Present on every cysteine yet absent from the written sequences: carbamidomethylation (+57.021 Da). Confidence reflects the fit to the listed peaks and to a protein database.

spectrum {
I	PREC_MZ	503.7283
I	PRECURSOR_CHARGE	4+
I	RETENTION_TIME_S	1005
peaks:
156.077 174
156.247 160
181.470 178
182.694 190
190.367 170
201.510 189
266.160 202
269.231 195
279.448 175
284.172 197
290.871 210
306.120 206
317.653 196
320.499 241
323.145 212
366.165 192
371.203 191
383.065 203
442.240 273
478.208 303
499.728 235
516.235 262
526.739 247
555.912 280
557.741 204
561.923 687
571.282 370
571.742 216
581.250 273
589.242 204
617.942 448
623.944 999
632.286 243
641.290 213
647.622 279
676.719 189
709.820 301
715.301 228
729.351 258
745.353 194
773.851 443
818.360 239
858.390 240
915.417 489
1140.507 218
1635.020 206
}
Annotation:
y2-18: 266.160
y2: 284.172
int(GAHG): 323.145
b8^2: 366.165
y3: 371.203
y4: 442.240
y16^3: 516.235
y10^2: 526.739
y17^3: 561.923
y5: 571.282
y19^3: 623.944
y13-18^2: 632.286
y13^2: 641.290
y20^3: 647.622
y14^2: 709.820
y7: 729.351
y16^2: 773.851
y8: 858.390
y9: 915.417
Candidate peptides:
  AADAHGAHGTAHGESAEASHK, probability 99%
Modifications: none
Monoisotopic mass: 2010.8892 Da
Error: -2.5 ppm
Protein match: Quinol:cytochrome C oxidoreductase (Fjoh_1639, A5FJE2)
Location: 42-62
Protein's organism: Flavobacterium johnsoniae
Precursor neutral mass: 2010.884 Da
Specificity: one end was not made by the enzyme

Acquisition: Source species: Flavobacterium johnsoniae UW101. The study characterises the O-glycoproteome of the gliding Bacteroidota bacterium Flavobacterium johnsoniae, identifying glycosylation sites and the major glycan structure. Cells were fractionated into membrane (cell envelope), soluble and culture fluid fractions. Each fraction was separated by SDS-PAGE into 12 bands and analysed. Sample conditions: strain: UW101; extract: SDS-PAGE gel bands, trypsin digest. The protease used was trypsin. Spectra from Orbitrap Fusion Lumos.